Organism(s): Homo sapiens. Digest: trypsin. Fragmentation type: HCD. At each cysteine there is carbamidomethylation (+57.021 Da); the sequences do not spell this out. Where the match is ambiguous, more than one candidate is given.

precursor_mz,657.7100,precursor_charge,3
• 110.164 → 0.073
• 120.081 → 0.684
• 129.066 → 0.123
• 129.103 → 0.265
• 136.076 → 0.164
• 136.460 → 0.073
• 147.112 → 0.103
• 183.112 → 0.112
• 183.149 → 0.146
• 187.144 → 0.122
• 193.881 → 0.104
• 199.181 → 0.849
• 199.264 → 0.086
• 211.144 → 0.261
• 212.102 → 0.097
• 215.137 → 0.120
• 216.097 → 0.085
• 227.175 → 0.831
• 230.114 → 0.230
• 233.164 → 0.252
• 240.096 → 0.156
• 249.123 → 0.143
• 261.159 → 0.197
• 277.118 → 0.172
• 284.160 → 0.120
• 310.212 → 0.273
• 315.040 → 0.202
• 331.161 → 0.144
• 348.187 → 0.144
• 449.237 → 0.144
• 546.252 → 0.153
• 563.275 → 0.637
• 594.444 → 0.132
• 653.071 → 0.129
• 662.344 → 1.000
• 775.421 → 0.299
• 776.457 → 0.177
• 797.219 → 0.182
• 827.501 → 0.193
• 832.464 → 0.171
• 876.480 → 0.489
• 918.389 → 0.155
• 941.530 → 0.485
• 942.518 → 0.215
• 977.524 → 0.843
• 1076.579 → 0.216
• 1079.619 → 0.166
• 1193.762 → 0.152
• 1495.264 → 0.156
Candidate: LLEPLVTQVTTLVNTSNK via the M+1 peak
How sure: 90%
Theoretical neutral mass: 1969.1096 Da
Bond coverage: 11 of 17
Source protein: Catenin alpha-2 (CTNNA2, P26232)
Measured neutral mass: 1970.108 Da (M+1 peak)
Residues whose order the peaks leave open: E3-Q8
Peak assignments:
• 110.164 → 0.073 ?
• 120.081 → 0.684 ?
• 129.066 → 0.123 ?
• 129.103 → 0.265 y1-H2O
• 136.076 → 0.164 ?
• 136.460 → 0.073 ?
• 147.112 → 0.103 y1
• 183.112 → 0.112 ?
• 183.149 → 0.146 int PL-CO
• 187.144 → 0.122 int TL-CO
• 193.881 → 0.104 ?
• 199.181 → 0.849 a2
• 199.264 → 0.086 ?
• 211.144 → 0.261 int PL
• 212.102 → 0.097 int TQ-H2O
• 215.137 → 0.120 int TL
• 216.097 → 0.085 int NT
• 227.175 → 0.831 b2
• 230.114 → 0.230 int TQ
• 233.164 → 0.252 ?
• 240.096 → 0.156 ?
• 249.123 → 0.143 ?
• 261.159 → 0.197 y2
• 277.118 → 0.172 ?
• 284.160 → 0.120 ?
• 310.212 → 0.273 int PLV
• 315.040 → 0.202 ?
• 331.161 → 0.144 y3-NH3
• 348.187 → 0.144 y3
• 449.237 → 0.144 y4
• 546.252 → 0.153 y5-NH3
• 563.275 → 0.637 y5
• 594.444 → 0.132 ?
• 653.071 → 0.129 ?
• 662.344 → 1.000 y6
• 775.421 → 0.299 y7
• 776.457 → 0.177 ?
• 797.219 → 0.182 ?
• 827.501 → 0.193 ?
• 832.464 → 0.171 ?
• 876.480 → 0.489 y8
• 918.389 → 0.155 ?
• 941.530 → 0.485 ?
• 942.518 → 0.215 ?
• 977.524 → 0.843 y9
• 1076.579 → 0.216 y10
• 1079.619 → 0.166 ?
• 1193.762 → 0.152 ?
• 1495.264 → 0.156 ?